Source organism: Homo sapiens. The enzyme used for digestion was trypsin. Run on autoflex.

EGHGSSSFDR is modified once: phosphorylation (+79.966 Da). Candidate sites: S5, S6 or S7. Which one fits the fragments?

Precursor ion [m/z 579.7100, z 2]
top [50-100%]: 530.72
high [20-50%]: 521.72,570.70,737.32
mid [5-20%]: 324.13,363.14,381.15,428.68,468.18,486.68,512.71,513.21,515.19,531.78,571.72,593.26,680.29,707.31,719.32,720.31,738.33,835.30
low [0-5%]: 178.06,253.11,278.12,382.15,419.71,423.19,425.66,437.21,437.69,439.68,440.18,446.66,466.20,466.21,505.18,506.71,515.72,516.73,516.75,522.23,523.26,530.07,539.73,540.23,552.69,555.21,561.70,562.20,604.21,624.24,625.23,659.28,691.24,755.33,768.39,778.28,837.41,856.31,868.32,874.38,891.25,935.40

The fragment evidence, b6 at 555.21 and y4 at 604.21, agrees with S7 but not with S6. With the modification on S7 there is a fit to b5 at 468.18, b6 at 555.21 and y5 at 691.24; with it on S5 there is not. S7 carries the modification: EGHGSSS[Phospho]FDR.

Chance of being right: 95%
Identified fragments: 324.13 -> b3, 363.14 -> b4-H2O, 381.15 -> b4, 437.21 -> y3, 437.69 -> y8-H3PO4 2+, 466.21 -> y9-H3PO4 2+, 468.18 -> b5, 486.68 -> y8 2+, 515.19 -> y9 2+, 530.72 -> precursor-H3PO4 2+, 555.21 -> b6, 570.70 -> precursor-H2O 2+, 593.26 -> y5-H3PO4, 604.21 -> y4, 624.24 -> b7-H3PO4, 680.29 -> y6-H3PO4, 691.24 -> y5, 737.32 -> y7-H3PO4, 778.28 -> y6, 835.30 -> y7, 874.38 -> y8-H3PO4